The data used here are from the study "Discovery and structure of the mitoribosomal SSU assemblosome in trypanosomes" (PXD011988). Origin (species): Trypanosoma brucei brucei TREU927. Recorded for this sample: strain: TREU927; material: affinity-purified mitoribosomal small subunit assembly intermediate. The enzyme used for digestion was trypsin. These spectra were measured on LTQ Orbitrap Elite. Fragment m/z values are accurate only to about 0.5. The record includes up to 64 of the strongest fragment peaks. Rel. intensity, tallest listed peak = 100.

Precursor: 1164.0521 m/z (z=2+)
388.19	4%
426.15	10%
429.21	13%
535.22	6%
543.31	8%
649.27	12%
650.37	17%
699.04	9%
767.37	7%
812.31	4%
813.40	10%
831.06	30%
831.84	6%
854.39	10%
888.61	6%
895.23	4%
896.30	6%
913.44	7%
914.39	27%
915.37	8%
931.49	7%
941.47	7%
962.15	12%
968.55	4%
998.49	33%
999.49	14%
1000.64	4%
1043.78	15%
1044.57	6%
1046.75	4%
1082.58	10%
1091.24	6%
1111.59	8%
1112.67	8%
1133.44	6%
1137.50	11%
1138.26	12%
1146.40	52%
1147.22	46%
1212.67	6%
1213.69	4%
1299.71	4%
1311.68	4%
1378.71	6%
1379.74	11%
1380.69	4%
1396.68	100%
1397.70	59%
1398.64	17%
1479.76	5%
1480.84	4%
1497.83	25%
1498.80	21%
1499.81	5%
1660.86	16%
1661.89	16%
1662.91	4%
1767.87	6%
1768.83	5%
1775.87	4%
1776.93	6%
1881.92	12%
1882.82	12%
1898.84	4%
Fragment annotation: [(429.21, "y4"), (543.31, "y5 +N"), (767.37, "y7 +SH"), (854.39, "y8 +S"), (941.47, "y9 +S"), (998.49, "y10 +G"), (1111.59, "y11 +L"), (1212.67, "y12 +T"), (1299.71, "y13 +S"), (1396.68, "y14 +P"), (699.04, "y14^2"), (1497.83, "y15 +T"), (1660.86, "y16 +Y"), (831.06, "y16^2"), (1775.87, "y17 +D"), (888.61, "y17^2"), (962.15, "y18^2 +F"), (1043.78, "y19^2 +Y"), (931.49, "b7"), (1898.84, "b17"), (1378.71, "y14-18"), (1379.74, "y14-17"), (1479.76, "y15-18"), (388.19, "b3-17"), (535.22, "b4-17"), (649.27, "b5-18"), (812.31, "b6-18"), (813.40, "b6-17"), (913.44, "b7-18"), (914.39, "b7-17"), (1311.68, "b11-18"), (1767.87, "b16-17"), (1881.92, "b17-17"), (650.37, "b5-17 or y13^2"), (915.37, "b7-17 iso1"), (999.49, "y10 iso1"), (1213.69, "y12 iso1"), (1380.69, "y14-17 iso1"), (1397.70, "y14 iso1"), (1480.84, "y15-18 iso1"), (1498.80, "y15 iso1"), (1661.89, "y16 iso1"), (1768.83, "b16-17 iso1"), (1882.82, "b17-17 iso1")]
Proposed peptides:
#1 QLYFDYTPSTLGSSSHNPNAK: 0.99
Molecular formula: C103H151N27O35; Precursor error: +1.3 ppm; Intensity explained: 73%; Organism: Trypanosoma brucei; Stretches of unproven order: Q1-L2, S15-H16, P18-K21